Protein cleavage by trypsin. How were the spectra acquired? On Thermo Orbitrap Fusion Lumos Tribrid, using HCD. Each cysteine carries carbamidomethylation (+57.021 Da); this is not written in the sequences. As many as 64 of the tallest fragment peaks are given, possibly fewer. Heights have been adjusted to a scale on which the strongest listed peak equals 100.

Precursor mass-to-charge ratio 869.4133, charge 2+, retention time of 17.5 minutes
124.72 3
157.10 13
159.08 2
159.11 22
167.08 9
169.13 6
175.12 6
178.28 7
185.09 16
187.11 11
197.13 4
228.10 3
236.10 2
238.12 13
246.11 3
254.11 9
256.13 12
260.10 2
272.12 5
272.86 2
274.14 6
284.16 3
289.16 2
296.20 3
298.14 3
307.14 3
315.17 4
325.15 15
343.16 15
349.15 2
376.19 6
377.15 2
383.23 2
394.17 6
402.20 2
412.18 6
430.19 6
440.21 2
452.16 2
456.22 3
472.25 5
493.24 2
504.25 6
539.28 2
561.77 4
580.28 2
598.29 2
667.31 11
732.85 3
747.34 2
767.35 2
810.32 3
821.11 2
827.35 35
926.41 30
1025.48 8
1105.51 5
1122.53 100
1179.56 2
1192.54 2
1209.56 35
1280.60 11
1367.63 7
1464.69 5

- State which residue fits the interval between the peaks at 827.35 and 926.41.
  The observed gap, 99.06, agrees with the residue mass of valine (V), 99.07.

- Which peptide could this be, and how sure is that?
  SVSPSASPVVCYQSNR
Match confidence: 99%

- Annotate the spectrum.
  157.10: internal SP-28
159.08: internal SA
159.11: a2
167.08: internal SP-18
169.13: internal PV-28
175.12: y1
185.09: internal SP
187.11: b2
197.13: internal PV
228.10: internal SAS-18
246.11: internal SAS
254.11: internal SPS-18
256.13: b3-18
260.10: internal VC
272.12: internal SPS
274.14: b3
284.16: internal VSP
289.16: y2
296.20: internal PVV
343.16: internal SPSA
376.19: y3
383.23: internal SPVV
452.16: internal CYQ
456.22: internal PVVC
504.25: y4
539.28: internal PSASPV
561.77: y9^2+
667.31: y5
732.85: y13^2+
747.34: internal PVVCYQ
767.35: y14-18^2+
810.32: y6-17
827.35: y6
926.41: y7
1025.48: y8
1105.51: y9-17
1122.53: y9
1192.54: y10-17
1209.56: y10
1280.60: y11
1367.63: y12
1464.69: y13

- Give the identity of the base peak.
  The ion at m/z 1122.53 is y9, corresponding to the last 9 residues (PVVCYQSNR), charge 1+.

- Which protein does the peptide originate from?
  Follistatin-related protein 1 (FSTL1, Q12841), residues 103 to 118.

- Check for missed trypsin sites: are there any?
  No missed sites.